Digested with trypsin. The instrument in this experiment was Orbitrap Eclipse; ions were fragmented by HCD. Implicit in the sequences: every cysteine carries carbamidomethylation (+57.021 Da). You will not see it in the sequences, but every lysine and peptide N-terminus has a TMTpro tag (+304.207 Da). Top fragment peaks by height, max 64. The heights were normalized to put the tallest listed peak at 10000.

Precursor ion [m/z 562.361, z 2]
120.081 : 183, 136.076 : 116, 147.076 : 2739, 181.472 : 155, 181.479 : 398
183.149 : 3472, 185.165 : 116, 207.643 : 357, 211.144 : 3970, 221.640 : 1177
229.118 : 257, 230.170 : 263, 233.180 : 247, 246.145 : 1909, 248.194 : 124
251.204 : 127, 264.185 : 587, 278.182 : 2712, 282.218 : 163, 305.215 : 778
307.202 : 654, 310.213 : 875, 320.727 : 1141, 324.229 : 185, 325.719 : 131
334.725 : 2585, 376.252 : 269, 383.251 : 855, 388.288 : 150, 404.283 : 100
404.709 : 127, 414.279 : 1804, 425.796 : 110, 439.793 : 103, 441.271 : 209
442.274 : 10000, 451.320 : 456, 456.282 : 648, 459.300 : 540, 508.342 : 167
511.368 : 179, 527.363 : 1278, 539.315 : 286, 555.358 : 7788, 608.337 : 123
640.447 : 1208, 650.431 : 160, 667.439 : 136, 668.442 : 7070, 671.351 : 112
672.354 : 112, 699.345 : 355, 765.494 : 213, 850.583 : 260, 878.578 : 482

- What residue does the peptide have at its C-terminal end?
  Q, glutamine.

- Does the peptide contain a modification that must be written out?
  No, there is none to report.

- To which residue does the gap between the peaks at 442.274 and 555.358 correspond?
  The gap comes to 113.084. The residue that fits is leucine or isoleucine (L/I), residue mass 113.084.

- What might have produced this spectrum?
  HLLPLVQ, probability 0.98

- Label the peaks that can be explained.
  147.08 y1+, 246.15 y2+, 456.28 y4+, 442.27 b1+, 555.36 b2+, 668.44 b3+, 765.49 b4+, 383.25 b4++, 878.58 b5+, 439.79 b5++, 229.12 y2-NH3+, 650.43 b3-H2O+, 414.28 a1+, 527.36 a2+, 640.45 a3+, 850.58 a5+, 183.15 internal-LP-CO, 211.14 internal-LP, 310.21 internal-PLV, 324.23 internal-LLP, 305.22 whole tag

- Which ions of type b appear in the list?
  b1, b2, b3, b4 and b5.

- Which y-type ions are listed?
  y1, y2 and y4.

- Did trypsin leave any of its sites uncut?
  Count: 0.